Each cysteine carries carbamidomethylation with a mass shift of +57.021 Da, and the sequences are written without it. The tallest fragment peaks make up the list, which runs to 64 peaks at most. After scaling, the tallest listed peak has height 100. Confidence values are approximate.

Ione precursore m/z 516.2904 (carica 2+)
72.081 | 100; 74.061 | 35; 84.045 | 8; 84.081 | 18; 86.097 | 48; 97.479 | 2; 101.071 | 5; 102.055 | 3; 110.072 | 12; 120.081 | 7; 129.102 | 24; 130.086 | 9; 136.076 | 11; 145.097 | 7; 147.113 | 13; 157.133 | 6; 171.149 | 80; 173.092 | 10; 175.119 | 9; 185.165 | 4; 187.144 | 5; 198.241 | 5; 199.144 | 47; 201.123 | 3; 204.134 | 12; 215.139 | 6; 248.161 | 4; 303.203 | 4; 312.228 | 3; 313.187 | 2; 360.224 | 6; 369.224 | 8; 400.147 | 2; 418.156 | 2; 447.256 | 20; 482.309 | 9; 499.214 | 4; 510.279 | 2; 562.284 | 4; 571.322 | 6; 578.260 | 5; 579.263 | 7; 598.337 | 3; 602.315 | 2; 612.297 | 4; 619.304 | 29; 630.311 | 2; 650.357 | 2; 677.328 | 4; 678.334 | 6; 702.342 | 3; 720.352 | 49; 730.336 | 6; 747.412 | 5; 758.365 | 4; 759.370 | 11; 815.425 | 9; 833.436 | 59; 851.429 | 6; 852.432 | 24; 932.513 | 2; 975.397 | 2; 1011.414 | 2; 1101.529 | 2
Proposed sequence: VVLTGDSGVGK
Confidence: very strong
Mods: none; Calculated monoisotopic mass: 1030.5659 Da; Matched intensity: 72%; Bond coverage: 10 of 10; From protein: Ras-related protein Rab-25 (A0AA82N7T2); Position in protein: 19-29; Species: Schistosoma mansoni; Order not shown by the fragments: none
Peak identities: {"V immonium": 72.08, "T immonium": 74.06, "K-NH3 immonium": 84.08, "L/I immonium": 86.10, "y1-H2O": 129.10, "y1-NH3": 130.09, "y1": 147.11, "a2": 171.15, "internal LT-CO": 187.14, "b2": 199.14, "y2": 204.13, "internal LT": 215.14, "y3": 303.20, "b3": 312.23, "y4": 360.22, "y5": 447.26, "y6": 562.28, "y7": 619.30, "y8-H2O": 702.34, "y8": 720.35, "y9-H2O": 815.43, "y9": 833.44, "y10": 932.51}

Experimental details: Sample origin: Schistosoma mansoni. Sample conditions: material: esophageal fragment; time: adult, 45 days after mouse infection. The sample was digested using trypsin.